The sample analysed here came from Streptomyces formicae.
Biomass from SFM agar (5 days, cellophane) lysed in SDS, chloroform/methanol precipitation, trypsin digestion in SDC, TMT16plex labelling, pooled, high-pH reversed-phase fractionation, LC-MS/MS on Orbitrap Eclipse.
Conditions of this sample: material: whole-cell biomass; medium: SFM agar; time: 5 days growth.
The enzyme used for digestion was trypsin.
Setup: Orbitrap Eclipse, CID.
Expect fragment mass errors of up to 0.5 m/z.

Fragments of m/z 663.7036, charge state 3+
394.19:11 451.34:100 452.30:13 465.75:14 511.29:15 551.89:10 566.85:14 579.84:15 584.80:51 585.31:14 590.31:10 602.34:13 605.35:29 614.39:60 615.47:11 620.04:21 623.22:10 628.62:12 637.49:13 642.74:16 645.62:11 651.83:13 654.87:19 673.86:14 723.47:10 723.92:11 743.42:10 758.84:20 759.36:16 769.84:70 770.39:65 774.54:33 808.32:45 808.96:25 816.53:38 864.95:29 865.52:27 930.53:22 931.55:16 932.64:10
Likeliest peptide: (tmtpro)-VWAIGVDSDQYK(tmtpro) [99%]
Elemental formula: C79[13C]14H143N17[15N]4O26
Theoretical neutral mass: 1988.0864 Da
Share of listed intensity explained: 39%
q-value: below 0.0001
Precursor neutral mass: 1988.089 Da
Fragment assignments:
451.34 y1
769.84 b11^2+
614.39 y2
774.54 b4
930.53 b6
931.55 b6 13C
579.84 y7^2+
465.75 b6^2+
566.85 b8^2+
452.30 y1 13C
615.47 y2 13C
590.31 b2